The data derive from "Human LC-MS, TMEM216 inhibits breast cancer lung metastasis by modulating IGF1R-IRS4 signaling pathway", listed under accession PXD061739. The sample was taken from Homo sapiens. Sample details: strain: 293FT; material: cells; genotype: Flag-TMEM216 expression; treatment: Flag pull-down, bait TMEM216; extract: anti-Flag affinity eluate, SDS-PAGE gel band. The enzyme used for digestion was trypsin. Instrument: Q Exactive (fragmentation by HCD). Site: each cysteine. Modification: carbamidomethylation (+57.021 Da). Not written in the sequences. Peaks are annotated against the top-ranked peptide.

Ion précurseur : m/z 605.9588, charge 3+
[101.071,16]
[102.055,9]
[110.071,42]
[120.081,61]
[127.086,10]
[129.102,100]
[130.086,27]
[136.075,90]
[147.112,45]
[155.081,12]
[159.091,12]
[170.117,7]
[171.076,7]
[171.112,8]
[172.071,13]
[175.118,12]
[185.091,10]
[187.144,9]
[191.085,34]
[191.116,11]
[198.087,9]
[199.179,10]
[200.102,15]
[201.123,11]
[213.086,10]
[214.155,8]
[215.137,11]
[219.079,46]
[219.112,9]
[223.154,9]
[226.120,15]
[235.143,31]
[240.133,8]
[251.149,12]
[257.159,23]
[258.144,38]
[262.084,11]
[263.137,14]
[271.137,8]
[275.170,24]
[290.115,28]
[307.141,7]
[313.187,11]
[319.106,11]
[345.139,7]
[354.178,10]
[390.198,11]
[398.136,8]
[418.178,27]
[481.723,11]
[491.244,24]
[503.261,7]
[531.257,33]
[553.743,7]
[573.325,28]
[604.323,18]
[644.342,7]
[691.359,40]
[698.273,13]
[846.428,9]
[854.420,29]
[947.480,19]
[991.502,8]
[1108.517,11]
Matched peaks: y1 = 147.11; y2 = 275.17; y3 = 390.20; y4 = 491.24; y5 = 604.32; y6 = 691.36; y7 = 854.42; b2 = 219.08; b3 = 290.12; b4 = 418.18; b5 = 531.26; b6 = 644.34; y1-H2O = 129.10; y1-NH3 = 130.09; y2-H2O = 257.16; y2-NH3 = 258.14; y10-CH4SO = 1108.52; b2-CH4SO = 155.08; b3-CH4SO = 226.12; b4-CH4SO = 354.18; a2 = 191.09; a5 = 503.26; int(IG) = 171.11; int(GN) = 172.07; int(LT-CO) = 187.14; int(AQ) = 200.10; int(SL) = 201.12; int(LT) = 215.14; int(NM(ox)) = 262.08; int(AAQ) = 271.14; int(AQI) = 313.19; int(GNM(ox)) = 319.11; int(TDQ) = 345.14; int(M(ox)YS) = 398.14; Imm-Q = 101.07; Imm-Y = 136.08
Best candidate: M(ox)AAQIIGNM(ox)YSLTDQK (99%)
PTMs: oxidation on M1 and oxidation on M9
Chemical formula: C76H126N20O27S2
Monoisotopic mass: 1814.8543 Da
Share of listed intensity explained: 67%
Backbone bonds with an ion: 12 of 15
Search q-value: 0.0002
Source protein: Stalled ribosome sensor GCN1 (GCN1, Q92616)
Location: 1634-1649
Protein's organism: Homo sapiens